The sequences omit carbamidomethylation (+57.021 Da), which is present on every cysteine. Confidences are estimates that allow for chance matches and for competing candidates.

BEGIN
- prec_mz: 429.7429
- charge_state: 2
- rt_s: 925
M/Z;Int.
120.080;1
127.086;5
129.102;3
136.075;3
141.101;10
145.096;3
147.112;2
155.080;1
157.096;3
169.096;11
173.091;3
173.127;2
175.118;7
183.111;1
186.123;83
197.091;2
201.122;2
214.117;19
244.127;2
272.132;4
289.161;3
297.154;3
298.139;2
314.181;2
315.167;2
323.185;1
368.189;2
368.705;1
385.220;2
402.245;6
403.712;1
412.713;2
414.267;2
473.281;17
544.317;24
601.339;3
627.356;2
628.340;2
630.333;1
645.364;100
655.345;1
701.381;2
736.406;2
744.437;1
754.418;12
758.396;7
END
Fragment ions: 145.096 = int. TA-CO | 155.080 = int. TA-H2O | 173.091 = int. TA | 173.127 = int. VT-CO | 175.118 = y1 | 183.111 = int. VT-H2O | 186.123 = a2 | 197.091 = b2-NH3 | 201.122 = int. VT | 214.117 = b2 | 244.127 = int. TAA | 272.132 = y2-NH3 | 289.161 = y2 | 297.154 = b3-H2O | 298.139 = b3-NH3 | 314.181 = y6-H2O++ | 315.167 = b3 | 323.185 = y6++ | 368.189 = b4-H2O | 385.220 = y3-NH3 | 402.245 = y3 | 473.281 = y4 | 544.317 = y5 | 627.356 = y6-H2O | 628.340 = y6-NH3 | 645.364 = y6 | 744.437 = y7
Proposed peptide: NVTAAINR
Conf.: 0.99
Formula: C35H63N13O12 | Calculated mass: 857.4719 Da | Error: -0.8 ppm | Matched intensity: 80% | Backbone bonds with an ion: 7 of 7 | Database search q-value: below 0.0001 | Species: Caenorhabditis elegans | Measured neutral mass: 857.471 Da

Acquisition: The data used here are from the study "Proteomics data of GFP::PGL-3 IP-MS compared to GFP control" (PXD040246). organism=Caenorhabditis elegans. Sample details: material: embryos; treatment: heat stress (26 °C); extract: GFP-Trap immunoprecipitation. Digest: trypsin. Precursors were fragmented using HCD; instrument: Orbitrap Exploris 480.